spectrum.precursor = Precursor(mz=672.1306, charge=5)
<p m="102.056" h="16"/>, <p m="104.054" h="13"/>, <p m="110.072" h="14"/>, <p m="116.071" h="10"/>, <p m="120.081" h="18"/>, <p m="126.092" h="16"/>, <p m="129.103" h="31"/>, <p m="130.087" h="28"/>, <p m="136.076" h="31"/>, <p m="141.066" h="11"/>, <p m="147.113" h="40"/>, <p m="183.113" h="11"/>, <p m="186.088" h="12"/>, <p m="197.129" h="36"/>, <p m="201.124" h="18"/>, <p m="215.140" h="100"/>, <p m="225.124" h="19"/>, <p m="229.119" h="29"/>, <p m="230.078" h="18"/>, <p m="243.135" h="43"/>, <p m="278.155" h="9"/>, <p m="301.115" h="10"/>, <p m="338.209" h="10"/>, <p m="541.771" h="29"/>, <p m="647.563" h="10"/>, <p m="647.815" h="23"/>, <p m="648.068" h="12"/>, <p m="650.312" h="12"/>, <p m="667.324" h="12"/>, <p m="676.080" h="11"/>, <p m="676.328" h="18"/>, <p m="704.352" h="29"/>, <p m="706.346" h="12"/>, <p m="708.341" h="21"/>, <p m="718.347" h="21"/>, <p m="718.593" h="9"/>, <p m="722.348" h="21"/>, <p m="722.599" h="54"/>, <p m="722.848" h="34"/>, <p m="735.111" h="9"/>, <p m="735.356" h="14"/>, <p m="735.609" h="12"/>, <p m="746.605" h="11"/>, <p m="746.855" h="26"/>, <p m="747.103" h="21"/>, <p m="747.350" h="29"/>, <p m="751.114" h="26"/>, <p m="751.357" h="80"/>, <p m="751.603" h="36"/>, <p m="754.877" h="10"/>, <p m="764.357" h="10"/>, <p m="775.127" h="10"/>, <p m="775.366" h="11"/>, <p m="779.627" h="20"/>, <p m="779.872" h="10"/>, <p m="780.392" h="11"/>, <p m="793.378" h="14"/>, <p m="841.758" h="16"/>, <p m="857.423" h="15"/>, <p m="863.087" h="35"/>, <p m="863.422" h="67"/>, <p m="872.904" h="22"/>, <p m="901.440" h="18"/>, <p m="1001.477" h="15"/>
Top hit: ELLDGGANPLQRNEM[Oxidation]GHTPLDYAREGEVMK
ID confidence: tentative, 60%
Also possible: another sequence or form (tentative, 40%)
Measured neutral mass: 3355.617 Da
Interpreted peaks: 102.06 -> a1; 104.05 -> imm(M); 110.07 -> imm(H); 129.10 -> y1-H2O; 130.09 -> y1-NH3; 136.08 -> imm(Y); 147.11 -> y1; 186.09 -> int(GGA); 215.14 -> a2; 225.12 -> b2-H2O; 230.08 -> int(DGG); 243.14 -> b2; 278.16 -> y2; 301.12 -> int(DGGA); 338.21 -> b3-H2O; 541.77 -> y9++; 704.35 -> y12++; 754.88 -> y13++; 863.09 -> y22+++; 863.42 -> y22+++ M+1

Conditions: In terms of species, the sample is from Homo sapiens. The proteins had been digested by trypsin. The method of fragmentation was HCD.